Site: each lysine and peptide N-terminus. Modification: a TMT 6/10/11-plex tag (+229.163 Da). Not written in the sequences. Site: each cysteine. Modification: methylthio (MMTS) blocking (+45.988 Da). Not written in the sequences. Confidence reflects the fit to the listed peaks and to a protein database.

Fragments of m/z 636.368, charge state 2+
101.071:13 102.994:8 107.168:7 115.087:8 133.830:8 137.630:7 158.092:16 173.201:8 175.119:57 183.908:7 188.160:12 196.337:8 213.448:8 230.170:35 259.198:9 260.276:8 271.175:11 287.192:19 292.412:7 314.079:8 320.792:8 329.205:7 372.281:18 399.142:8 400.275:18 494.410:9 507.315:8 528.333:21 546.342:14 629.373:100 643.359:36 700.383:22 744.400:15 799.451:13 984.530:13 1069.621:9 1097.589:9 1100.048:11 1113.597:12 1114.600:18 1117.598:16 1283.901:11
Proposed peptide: GLQN[+0.9840]GVQGLR
Match confidence: secure
Mods: deamidation on N4; Molecular formula: C51[13C]4H95N16[15N]O17; Calculated mass: 1270.7196 Da; Share of listed intensity explained: 63%; Taxon: Oryctolagus cuniculus; Measured neutral mass: 1270.721 Da; Order not fixed by the main ion series: Q7-G8
What each peak is: 175.119 -> y1, 629.373 -> y6, 744.400 -> y7, 287.192 -> b1, 400.275 -> b2, 528.333 -> b3, 643.359 -> b4, 700.383 -> b5, 799.451 -> b6, 984.530 -> b8, 158.092 -> y1-NH3, 271.175 -> y2-NH3, 259.198 -> a1, 372.281 -> a2, 101.071 -> imm(Q), 230.170 -> whole tag

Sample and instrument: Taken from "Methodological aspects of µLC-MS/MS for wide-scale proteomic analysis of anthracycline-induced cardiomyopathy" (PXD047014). Origin (species): Oryctolagus cuniculus. The sample: strain: New Zealand White; material: left ventricular myocardium; tmt channels: daunorubicin-treated and saline control, 3 animals each. Proteolysis: trypsin. The fragmentation method was HCD, and the measurements were made on Q Exactive.